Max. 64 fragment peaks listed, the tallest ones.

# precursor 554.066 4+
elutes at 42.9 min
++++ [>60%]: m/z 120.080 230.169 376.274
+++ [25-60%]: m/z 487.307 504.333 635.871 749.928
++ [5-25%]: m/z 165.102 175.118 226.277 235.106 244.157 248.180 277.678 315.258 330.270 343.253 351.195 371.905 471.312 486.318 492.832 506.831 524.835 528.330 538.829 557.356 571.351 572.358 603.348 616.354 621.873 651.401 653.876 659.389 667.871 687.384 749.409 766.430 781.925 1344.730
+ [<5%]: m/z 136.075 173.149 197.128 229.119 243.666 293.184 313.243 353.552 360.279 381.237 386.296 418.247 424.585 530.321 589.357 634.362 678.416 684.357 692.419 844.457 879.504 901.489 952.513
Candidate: [TMT6plex]-LQTM[Oxidation]K[TMT6plex]EELDFQK[TMT6plex]
Assignment confidence: secure
Formula: C90[13C]12H168N19[15N]3O29S
Calculated mass: 2212.2382 Da
Explained intensity: 61%
Cleavages seen: 10 of 11
Protein: Prelamin-A/C (LMNA, P02545)
Measured neutral mass: 2212.235 Da
Marked peaks: {"376.27": "y1+", "504.33": "y2+", "651.40": "y3+", "766.43": "y4+", "879.50": "y5+", "343.25": "b1+", "471.31": "b2+", "572.36": "b3+", "538.83": "b5++", "603.35": "b6++", "667.87": "b7++", "781.93": "b9++", "486.32": "y2-H2O+", "487.31": "y2-NH3+", "244.16": "y2-NH3++", "530.32": "b5-NH3++", "315.26": "a1+", "229.12": "internal LD", "120.08": "F immonium", "230.17": "intact tag"}

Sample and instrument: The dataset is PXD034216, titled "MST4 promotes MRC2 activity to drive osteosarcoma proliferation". This sample is of Homo sapiens origin. The sample: strain: SaOS-2; material: osteosarcoma cells; tmt mix: MST4 overexpression and empty vector control, three replicates each. enzyme=trypsin. The peptide ions were fragmented by HCD; the mass spectrometer was Orbitrap Fusion.